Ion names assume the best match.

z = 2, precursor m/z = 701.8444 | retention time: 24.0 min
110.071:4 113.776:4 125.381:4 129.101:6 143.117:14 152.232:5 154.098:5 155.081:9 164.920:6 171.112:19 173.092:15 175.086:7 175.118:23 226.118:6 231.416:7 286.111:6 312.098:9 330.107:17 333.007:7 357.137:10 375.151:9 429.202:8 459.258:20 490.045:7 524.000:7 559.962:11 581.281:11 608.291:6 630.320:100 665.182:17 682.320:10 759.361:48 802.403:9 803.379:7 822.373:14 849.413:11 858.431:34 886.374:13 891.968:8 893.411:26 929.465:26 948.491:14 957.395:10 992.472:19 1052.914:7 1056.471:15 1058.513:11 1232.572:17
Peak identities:
175.118,y1
630.320,y6
759.361,y7
858.431,y8
929.465,y9
1058.513,y10
1232.572,y12
171.112,b2
143.117,a2
375.151,int ASSE
Proposed peptide: VASSEAVEPSPSSR - 99%
Molecular formula: C57H95N17O24 | Calculated monoisotopic mass: 1401.6736 Da | Share of listed intensity explained: 44% | Cleavages seen: 7 of 13 | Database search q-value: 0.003

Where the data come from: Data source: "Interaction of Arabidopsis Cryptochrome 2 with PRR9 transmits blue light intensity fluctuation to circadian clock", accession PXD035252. Organism(s): Arabidopsis thaliana. Two-week-old PRR9:PRR9-GFP seedlings, 5 h blue light; GFP-Trap immunoprecipitation, on-bead trypsin digestion; 20 cm EASY-Spray C18 nanoLC, 75 min gradient; Orbitrap Fusion Lumos DDA with HCD; Proteome Discoverer 2.4 with phosphorylation as variable modification. Conditions of this sample: genotype: PRR9:PRR9-GFP transgenic; material: seedlings; treatment: blue light 40 µmol m-2 s-1; time: 5 h blue light from ZT0 (ZT5); medium: MS medium with 3% sucrose; extract: GFP-Trap immunoprecipitation of PRR9-GFP, on-bead trypsin digest. The enzyme used for digestion was trypsin. Instrument = Orbitrap Fusion Lumos; fragmentation = HCD.